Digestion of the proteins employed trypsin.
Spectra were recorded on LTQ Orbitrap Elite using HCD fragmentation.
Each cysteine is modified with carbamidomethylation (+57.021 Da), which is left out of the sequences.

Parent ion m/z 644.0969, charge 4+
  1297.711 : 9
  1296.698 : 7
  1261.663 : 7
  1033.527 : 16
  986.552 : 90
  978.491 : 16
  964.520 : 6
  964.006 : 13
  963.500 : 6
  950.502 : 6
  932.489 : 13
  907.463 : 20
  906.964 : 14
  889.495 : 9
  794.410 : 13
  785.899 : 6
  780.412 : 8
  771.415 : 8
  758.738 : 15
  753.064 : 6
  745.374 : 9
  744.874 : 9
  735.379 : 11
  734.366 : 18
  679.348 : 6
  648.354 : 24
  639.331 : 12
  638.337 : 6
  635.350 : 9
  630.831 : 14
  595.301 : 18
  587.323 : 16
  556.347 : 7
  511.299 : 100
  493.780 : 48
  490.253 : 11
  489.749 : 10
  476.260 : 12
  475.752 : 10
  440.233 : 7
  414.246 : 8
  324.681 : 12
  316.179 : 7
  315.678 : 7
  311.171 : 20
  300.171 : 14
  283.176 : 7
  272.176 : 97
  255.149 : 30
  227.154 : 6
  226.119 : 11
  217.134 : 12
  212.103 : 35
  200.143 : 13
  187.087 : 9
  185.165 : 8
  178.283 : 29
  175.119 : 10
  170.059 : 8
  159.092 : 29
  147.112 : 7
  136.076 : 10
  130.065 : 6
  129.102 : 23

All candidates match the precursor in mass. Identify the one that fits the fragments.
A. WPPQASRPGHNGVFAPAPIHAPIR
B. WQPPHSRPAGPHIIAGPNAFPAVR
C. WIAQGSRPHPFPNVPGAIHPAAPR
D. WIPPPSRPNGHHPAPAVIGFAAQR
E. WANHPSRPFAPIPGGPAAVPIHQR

Select C (WIAQGSRPHPFPNVPGAIHPAAPR).

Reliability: confident
Explained peaks:
| m/z | ion |
|---|---|
| 175.119 | y1 |
| 272.176 | y2 |
| 414.246 | y4 |
| 511.299 | y5 |
| 648.354 | y6 |
| 324.681 | y6²⁺ |
| 889.495 | y9 |
| 986.552 | y10 |
| 493.780 | y10²⁺ |
| 1296.698 | y13 |
| 758.738 | y22³⁺ |
| 300.171 | b2 |
| 1033.527 | b9 |
| 639.331 | b11²⁺ |
| 744.874 | b13²⁺ |
| 794.410 | b14²⁺ |
| 906.964 | b17²⁺ |
| 963.500 | b18²⁺ |
| 255.149 | y2-NH3 |
| 440.233 | b8-NH3²⁺ |
| 679.348 | b12-NH3²⁺ |
| 785.899 | b14-NH3²⁺ |
| 212.103 | int PN |
| 226.119 | int PGA |
| 311.171 | int PNV |
| 476.260 | int PGAIH |
| 159.092 | imm(W) |
| 745.374 | b13²⁺ isotope |
| 907.463 | b17²⁺ isotope |
| 964.006 | b18²⁺ isotope |
| 1297.711 | y13 isotope |